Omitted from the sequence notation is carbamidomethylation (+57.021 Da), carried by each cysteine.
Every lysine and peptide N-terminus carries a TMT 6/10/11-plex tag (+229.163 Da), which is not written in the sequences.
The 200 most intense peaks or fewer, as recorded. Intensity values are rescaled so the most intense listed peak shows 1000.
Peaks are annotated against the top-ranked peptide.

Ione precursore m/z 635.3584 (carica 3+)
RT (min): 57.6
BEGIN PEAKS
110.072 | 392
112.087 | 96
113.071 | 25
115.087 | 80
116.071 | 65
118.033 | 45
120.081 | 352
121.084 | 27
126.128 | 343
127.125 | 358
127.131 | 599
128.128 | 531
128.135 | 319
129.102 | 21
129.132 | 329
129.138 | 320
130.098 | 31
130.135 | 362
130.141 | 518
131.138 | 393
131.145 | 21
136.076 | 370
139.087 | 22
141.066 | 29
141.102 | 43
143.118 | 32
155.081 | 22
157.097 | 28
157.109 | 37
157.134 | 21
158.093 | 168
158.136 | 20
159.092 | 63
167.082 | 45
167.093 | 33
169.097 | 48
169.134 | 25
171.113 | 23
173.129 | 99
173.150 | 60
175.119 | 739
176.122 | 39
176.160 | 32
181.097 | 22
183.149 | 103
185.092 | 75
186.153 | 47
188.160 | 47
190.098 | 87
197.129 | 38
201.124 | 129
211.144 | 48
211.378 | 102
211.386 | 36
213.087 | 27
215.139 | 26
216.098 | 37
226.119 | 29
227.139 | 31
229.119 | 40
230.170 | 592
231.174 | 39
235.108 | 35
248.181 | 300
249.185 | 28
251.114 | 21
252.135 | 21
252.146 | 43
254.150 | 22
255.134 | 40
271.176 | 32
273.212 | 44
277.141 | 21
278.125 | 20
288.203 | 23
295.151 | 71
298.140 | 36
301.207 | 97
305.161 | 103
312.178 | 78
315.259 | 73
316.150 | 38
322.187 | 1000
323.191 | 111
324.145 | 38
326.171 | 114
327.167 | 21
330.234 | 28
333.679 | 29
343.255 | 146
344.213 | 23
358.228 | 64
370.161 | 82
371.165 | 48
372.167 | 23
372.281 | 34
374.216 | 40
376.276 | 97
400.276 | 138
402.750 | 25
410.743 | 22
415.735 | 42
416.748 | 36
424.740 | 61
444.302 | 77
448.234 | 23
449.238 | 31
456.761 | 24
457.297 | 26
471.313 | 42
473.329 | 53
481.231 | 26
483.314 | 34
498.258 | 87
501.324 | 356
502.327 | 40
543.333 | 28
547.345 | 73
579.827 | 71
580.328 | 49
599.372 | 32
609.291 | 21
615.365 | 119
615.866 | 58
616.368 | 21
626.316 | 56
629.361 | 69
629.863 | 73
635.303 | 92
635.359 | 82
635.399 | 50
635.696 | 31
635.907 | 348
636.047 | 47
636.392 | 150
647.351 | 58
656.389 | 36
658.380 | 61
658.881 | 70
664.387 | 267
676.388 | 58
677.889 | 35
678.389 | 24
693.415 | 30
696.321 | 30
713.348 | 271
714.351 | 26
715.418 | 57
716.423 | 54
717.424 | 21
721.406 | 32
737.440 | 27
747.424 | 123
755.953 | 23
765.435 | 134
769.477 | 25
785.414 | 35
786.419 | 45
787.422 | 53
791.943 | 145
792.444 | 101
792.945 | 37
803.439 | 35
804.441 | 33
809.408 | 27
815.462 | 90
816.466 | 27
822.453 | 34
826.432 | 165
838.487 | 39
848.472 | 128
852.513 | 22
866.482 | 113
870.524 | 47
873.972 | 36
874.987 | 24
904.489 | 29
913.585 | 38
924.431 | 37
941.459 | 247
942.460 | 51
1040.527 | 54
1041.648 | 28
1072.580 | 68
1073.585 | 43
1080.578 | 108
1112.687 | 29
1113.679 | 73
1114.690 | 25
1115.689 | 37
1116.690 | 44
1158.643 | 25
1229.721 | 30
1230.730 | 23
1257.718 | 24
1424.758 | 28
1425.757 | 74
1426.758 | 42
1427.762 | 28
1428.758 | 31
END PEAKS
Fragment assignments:
y2+ 322.187
y1+ 175.119
reporter ion 127.131
tag ion 230.170
reporter ion 128.128
reporter ion 130.141
reporter ion 131.138
reporter ion 130.135
reporter ion 127.125
Imm-F 120.081
reporter ion 126.128
reporter ion 129.132
reporter ion 129.138
reporter ion 128.135
y1-NH3+ 158.093
b13++ 791.943
b2+ 400.276
internal PID 326.171
y2+ isotope 323.191
y2-NH3+ 305.161
b13++ isotope 792.444
b1+ 301.207
Imm-R-NH3 112.087
b5-NH3+ 815.462
prec+++ 635.359
b3+ 547.345
b10++ isotope 629.863
b9++ 579.827
b10++ 629.361
y10+ 1072.580
b4-H2O+ 658.380
y5+ 647.351
b4+ 676.388
b9++ isotope 580.328
y7-NH3+ 786.419
a1+ 273.212
y10+ isotope 1073.585
y1+ isotope 176.122
tag ion isotope 231.174
b13++ 2nd isotope 792.945
y1-H2O+ 157.109
b5++ 416.748
y7+ 803.439
b11++ 677.889
a2+ 372.281
y7+ isotope 804.441
prec+++ isotope 635.696
a10+ 1229.721
y8+ 904.489
b5-NH3+ isotope 816.466
Imm-F isotope 121.084
b9+ 1158.643
b6-NH3++ 456.761
b10+ 1257.718
b11++ isotope 678.389
a10+ isotope 1230.730
internal GVP 254.150
reporter ion 131.145
internal PATG 327.167
Match: AVFERPATGVPIDFR (confidence 99%)
Modifications: only the fixed ones; Calculated mass: 1903.0519 Da; Error: +0.8 ppm; Explained intensity: 51%; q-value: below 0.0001; Measured neutral mass: 1903.053 Da

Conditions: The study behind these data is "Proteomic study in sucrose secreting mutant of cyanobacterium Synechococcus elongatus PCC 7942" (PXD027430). The specimen is from Synechococcus elongatus PCC 7942 = FACHB-805. The sample: strain: PCC 7942. For digestion, trypsin was used. Which instrument? Q Exactive HF.